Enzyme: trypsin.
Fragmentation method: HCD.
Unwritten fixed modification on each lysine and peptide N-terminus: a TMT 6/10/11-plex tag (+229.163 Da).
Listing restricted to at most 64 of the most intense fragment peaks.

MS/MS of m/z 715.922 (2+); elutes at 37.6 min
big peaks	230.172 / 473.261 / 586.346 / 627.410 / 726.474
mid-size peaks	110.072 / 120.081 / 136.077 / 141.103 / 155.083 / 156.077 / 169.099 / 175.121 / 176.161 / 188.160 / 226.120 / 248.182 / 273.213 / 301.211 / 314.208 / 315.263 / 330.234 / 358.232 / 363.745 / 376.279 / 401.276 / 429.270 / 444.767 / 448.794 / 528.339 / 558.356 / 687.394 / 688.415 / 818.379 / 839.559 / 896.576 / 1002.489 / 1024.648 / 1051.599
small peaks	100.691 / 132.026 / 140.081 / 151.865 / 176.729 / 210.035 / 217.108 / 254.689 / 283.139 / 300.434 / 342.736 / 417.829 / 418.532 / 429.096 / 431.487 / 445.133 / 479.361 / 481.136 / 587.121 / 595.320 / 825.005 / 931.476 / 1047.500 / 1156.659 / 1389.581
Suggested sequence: AQVVVLDSNTR
P(correct): 99%
PTMs: only the fixed ones | Explained intensity: 29% | Residues whose order the peaks leave open: D7-T10
Marked peaks: [(175.121, "y1"), (230.172, "cleaved tag"), (273.213, "a1"), (301.211, "b1"), (401.276, "a2"), (429.270, "b2"), (528.339, "b3"), (627.410, "b4"), (726.474, "b5"), (839.559, "b6")]